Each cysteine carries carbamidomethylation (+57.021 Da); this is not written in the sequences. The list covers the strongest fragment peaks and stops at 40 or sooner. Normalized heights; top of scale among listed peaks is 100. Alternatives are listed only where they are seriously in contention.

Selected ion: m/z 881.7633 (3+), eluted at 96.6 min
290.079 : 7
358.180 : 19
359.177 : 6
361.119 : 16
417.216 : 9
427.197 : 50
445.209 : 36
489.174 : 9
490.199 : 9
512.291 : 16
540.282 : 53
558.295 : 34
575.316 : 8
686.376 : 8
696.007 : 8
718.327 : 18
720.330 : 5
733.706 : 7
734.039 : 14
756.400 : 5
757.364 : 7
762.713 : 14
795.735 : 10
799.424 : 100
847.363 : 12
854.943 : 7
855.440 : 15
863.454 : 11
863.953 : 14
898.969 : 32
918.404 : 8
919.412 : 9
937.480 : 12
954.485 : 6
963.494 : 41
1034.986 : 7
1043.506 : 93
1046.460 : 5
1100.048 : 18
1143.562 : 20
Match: [Gln->pyro-Glu]-QFISLCDAQPELLHAPELEFFR, 0.60
Precursor neutral mass: 2642.268 Da
Peaks accounted for: 937.480 -> y7 | 686.376 -> y11++ | 799.424 -> y13++ | 863.454 -> y14++ | 898.969 -> y15++ | 795.735 -> y20+++ | 847.363 -> b7 | 918.404 -> b8 | 1046.460 -> b9 | 854.943 -> y14-NH3++ | 863.953 -> y14++ 13C | 919.412 -> b8 13C

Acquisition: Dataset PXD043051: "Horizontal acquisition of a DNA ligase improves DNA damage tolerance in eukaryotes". The specimen is from Adineta vaga. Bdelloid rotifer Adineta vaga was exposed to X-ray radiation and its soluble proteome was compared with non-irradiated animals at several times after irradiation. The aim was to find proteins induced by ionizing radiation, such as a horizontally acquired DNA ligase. Experimental condition: material: whole animal soluble protein extract. The protein sample was treated with trypsin for digestion. MS used: timsTOF Pro.